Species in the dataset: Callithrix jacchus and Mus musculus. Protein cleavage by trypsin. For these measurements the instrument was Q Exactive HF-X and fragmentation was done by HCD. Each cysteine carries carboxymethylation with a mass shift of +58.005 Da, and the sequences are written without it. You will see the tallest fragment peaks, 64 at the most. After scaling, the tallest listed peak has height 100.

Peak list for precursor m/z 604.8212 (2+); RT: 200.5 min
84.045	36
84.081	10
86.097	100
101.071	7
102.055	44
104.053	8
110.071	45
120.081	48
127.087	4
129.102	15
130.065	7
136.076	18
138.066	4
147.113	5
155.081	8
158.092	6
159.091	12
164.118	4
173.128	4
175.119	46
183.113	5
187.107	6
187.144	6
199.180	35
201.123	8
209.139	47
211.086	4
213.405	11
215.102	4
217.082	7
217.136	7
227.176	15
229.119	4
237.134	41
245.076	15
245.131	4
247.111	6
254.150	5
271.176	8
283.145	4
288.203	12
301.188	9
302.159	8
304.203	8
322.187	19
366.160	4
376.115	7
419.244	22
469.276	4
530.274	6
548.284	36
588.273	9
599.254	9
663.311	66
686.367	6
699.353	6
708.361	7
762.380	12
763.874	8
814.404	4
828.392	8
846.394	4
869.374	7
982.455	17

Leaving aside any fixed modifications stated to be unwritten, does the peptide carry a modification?
No, none to report.

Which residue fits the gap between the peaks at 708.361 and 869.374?
Peak-to-peak difference 161.013; matches cysteine (C) with carboxymethylation, residue mass 161.015.

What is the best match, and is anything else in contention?
  LILCYEIQR (good)

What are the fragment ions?
86.097	imm L/I
175.119	y1
102.055	imm E
548.284	y8++
84.045	imm E-H2O
199.180	a2
136.076	imm Y
982.455	y7
227.176	b2
708.361	y5
869.374	y6
101.071	imm Q
158.092	y1-NH3

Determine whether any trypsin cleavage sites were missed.
The peptide contains none.

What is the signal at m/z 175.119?
m/z: 175.119 | Ion: y1 | Description: the last residue (R), charge 1+

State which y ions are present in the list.
y1, y5, y6, y7 and y8.